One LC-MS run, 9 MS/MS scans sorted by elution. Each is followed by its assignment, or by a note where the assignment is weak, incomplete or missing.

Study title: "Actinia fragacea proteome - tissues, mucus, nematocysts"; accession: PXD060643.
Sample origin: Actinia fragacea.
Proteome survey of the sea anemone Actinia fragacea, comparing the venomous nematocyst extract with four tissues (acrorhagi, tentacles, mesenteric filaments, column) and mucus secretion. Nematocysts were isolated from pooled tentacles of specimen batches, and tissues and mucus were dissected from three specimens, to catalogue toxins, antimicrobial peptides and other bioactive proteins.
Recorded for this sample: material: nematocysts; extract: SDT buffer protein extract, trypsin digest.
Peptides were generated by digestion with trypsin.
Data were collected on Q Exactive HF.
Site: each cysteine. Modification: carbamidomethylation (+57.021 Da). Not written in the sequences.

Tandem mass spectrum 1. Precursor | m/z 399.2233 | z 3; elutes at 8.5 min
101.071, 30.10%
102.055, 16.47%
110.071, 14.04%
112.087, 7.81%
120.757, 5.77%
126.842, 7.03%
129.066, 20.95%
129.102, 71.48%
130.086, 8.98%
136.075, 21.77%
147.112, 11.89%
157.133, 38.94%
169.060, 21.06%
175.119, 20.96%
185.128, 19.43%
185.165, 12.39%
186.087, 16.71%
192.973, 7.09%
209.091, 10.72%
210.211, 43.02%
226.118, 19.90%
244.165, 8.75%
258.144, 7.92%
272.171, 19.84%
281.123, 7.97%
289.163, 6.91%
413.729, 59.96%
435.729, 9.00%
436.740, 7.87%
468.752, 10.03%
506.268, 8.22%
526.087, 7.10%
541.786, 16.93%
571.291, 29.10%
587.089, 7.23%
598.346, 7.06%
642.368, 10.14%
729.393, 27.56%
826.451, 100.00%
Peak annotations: y1 at 175.12 | y5 at 642.37 | y6 at 729.39 | y7 at 826.45 | y7²⁺ at 413.73 | y9²⁺ at 506.27 | y10²⁺ at 541.79 | b2 at 185.13 | y8-H2O²⁺ at 468.75 | a2 at 157.13 | int(AG) at 129.07 | int(GQ) at 186.09 | int(QP) at 226.12 | immonium Q at 101.07 | immonium R-NH3 at 112.09
Suggested sequence: LAGQPSNKPQR
Reliability: 95%
Also possible: none close
Precursor error: +1.0 ppm
Matched intensity: 52%
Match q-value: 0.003
Source protein: CCR4-NOT transcription complex subunit 2-like (LOC116300739, A0A6P8IFI8)
Residues the ladder does not order: G3-Q4, N7-Q10

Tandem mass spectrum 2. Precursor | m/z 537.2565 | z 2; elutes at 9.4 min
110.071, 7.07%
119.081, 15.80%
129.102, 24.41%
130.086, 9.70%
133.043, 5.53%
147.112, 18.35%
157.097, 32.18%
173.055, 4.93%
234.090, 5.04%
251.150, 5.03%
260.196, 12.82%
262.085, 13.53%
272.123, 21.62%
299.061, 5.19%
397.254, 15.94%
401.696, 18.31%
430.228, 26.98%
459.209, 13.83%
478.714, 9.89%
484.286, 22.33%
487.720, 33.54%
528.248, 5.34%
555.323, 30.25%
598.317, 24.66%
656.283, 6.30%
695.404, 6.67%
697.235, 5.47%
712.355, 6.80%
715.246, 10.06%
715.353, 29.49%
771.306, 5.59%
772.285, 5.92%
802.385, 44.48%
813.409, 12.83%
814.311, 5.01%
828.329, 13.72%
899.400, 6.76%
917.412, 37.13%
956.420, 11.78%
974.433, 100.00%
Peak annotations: nothing assigned
Suggested sequence: unidentified

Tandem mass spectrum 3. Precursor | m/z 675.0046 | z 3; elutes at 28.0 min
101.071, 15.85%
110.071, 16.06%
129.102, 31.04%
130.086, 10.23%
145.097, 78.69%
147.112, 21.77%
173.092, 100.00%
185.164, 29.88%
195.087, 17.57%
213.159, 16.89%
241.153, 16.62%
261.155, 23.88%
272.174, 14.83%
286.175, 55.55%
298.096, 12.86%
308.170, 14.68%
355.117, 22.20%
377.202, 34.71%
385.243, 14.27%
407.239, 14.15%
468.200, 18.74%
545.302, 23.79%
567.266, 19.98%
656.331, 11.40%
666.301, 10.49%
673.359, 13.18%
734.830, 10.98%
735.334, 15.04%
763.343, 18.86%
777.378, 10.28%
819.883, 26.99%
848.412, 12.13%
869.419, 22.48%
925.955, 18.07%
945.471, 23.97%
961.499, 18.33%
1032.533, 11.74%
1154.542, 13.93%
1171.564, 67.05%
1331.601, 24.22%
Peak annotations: nothing assigned
Suggested sequence: not identified

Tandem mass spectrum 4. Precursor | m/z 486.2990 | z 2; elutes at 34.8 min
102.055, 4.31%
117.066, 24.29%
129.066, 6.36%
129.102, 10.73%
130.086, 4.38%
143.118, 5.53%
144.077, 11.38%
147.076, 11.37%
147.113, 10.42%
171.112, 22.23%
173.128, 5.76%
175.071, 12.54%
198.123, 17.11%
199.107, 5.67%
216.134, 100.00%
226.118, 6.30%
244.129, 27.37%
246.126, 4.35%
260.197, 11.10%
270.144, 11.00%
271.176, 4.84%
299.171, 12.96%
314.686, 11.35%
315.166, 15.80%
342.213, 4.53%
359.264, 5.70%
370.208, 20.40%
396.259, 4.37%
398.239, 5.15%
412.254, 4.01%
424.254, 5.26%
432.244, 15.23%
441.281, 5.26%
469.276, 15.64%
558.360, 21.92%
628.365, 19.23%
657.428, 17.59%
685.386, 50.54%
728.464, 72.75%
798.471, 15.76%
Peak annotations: nothing assigned
Suggested sequence: unassigned

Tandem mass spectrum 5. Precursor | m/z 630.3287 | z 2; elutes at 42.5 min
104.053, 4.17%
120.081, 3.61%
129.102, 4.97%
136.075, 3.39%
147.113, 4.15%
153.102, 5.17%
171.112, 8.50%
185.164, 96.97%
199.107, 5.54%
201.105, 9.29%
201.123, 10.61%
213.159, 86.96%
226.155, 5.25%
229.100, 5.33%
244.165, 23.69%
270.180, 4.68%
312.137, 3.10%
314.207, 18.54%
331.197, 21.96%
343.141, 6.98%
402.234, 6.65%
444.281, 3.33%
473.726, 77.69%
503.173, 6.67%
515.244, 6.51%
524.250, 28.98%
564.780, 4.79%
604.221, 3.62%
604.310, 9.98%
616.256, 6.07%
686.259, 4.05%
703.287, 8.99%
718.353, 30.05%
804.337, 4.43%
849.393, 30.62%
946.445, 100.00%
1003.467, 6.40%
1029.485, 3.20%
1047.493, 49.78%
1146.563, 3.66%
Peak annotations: nothing assigned
Suggested sequence: no reliable match

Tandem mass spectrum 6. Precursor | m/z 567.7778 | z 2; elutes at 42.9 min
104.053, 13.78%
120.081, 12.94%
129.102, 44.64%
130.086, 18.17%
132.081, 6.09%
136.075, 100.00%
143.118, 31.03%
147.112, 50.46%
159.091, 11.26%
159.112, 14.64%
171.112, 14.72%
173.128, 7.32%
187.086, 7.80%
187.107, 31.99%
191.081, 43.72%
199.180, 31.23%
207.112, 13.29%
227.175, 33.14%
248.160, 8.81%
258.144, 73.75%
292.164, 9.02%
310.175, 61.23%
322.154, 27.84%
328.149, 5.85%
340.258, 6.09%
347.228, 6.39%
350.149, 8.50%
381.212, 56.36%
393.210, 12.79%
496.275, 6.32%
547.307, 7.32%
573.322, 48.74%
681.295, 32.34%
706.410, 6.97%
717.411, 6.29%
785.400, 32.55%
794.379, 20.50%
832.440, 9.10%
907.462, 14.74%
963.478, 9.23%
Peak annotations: y1 at 147.11 | y3 at 347.23 | y5 at 573.32 | y7 at 785.40 | b2 at 350.15 | y1-H2O at 129.10 | y1-NH3 at 130.09 | a2 at 322.15 | int(PET) at 328.15 | immonium Y at 136.08 | immonium W at 159.09
Suggested sequence: YWPDPETVK
Reliability: 70%
Also possible: another sequence or form, 30%
Likely interfering peptide: AVMDAVVEATK (2+, m/z 567.30): b2 at 171.11 | y2 at 248.16 | y5 at 547.31 | y7 at 717.41 | y8 at 832.44 | y9 at 963.48

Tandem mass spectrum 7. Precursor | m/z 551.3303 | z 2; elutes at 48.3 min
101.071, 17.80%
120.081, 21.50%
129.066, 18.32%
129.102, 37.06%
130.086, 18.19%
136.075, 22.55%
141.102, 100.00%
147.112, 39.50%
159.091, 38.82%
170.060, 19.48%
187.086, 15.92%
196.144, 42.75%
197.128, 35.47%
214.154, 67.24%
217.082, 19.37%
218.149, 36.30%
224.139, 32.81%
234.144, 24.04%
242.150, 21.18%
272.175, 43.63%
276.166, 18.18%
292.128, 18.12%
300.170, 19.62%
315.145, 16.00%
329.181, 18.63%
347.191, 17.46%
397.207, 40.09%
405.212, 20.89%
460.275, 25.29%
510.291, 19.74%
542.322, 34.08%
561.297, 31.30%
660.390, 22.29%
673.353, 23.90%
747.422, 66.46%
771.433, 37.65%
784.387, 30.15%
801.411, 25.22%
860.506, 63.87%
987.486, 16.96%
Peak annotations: nothing assigned
Suggested sequence: none found

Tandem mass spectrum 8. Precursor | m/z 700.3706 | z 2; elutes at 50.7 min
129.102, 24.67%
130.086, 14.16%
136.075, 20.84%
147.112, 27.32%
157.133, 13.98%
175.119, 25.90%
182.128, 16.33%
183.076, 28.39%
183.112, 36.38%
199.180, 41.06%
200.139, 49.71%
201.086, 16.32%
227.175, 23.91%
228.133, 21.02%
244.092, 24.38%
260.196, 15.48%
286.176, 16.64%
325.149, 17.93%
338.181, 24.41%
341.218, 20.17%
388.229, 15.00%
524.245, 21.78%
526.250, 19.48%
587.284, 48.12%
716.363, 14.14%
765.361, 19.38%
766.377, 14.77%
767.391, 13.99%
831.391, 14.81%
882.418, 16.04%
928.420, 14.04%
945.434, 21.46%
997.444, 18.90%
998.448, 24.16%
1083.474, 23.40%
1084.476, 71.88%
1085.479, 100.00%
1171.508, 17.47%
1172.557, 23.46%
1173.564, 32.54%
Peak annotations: y1 at 147.11 | y2 at 260.20 | y10 at 1173.56 | y10²⁺ at 587.28 | b2 at 227.18 | y1-H2O at 129.10 | y1-NH3 at 130.09 | a2 at 199.18
Suggested sequence: LLPDNSEEELLK
Reliability: 70%
Also possible: another sequence or form, 30%

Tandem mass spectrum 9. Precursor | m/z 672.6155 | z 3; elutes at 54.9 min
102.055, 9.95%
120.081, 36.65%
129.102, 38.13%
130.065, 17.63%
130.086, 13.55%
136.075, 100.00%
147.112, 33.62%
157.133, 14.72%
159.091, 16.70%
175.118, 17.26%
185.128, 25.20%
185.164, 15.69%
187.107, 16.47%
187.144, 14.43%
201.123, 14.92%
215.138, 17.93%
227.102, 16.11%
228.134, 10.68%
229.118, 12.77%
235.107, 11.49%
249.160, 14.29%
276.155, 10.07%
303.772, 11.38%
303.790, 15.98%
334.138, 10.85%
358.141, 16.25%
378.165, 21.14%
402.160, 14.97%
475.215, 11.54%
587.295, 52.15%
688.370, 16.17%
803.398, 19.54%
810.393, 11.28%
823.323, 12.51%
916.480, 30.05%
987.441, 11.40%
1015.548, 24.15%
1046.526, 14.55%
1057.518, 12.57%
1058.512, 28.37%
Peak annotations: nothing assigned
Suggested sequence: no peptide assigned